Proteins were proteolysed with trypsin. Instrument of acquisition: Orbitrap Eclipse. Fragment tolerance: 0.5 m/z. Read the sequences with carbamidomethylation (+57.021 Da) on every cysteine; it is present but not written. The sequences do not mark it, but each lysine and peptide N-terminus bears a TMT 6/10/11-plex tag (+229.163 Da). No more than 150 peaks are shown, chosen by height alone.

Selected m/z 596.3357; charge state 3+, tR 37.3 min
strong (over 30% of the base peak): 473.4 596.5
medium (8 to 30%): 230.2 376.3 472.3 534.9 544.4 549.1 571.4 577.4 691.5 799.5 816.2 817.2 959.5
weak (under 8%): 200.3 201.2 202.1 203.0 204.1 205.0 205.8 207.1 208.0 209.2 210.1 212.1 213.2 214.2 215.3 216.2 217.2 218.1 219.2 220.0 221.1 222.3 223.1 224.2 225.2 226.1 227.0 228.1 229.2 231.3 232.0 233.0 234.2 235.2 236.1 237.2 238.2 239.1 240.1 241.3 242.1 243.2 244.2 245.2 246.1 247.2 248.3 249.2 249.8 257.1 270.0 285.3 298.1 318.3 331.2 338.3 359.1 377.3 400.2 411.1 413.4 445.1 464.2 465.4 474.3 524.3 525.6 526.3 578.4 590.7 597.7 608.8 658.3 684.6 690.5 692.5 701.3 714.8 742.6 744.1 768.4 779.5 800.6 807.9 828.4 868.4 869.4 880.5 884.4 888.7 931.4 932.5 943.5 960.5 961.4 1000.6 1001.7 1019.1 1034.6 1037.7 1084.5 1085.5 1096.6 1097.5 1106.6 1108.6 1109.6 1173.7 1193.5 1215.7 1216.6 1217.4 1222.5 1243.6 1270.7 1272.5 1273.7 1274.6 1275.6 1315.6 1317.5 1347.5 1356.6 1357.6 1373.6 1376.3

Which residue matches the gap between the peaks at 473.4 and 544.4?
They sit 71.0 apart, and that matches alanine (A) (residue mass 71.0).

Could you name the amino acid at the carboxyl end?
Lysine, i.e. K.

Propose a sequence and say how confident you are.
ELVLDCHFAPK
Confidence: 99%

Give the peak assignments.
376.3 y1; 473.4 y2; 544.4 y3; 691.5 y4; 828.4 y5; 1216.6 y8; 608.8 y8 2+; 359.1 b1; 472.3 b2; 571.4 b3; 684.6 b4; 799.5 b5; 959.5 b6; 1096.6 b7; 549.1 b7 2+; 526.3 y3-H2O; 331.2 a1; 590.7 prec-H2O 3+; 377.3 y1 iso1; 474.3 y2 iso1; 692.5 y4 iso1; 800.6 b5 iso1; 960.5 b6 iso1; 1097.5 b7 iso1

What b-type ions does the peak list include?
b1, b2, b3, b4, b5, b6 and b7.

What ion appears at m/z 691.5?
The peak at m/z 691.5 is y4: the last 4 residues (FAPK), charge 1+.

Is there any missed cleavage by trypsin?
Zero missed sites.

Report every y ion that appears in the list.
y1, y2, y3, y4, y5 and y8.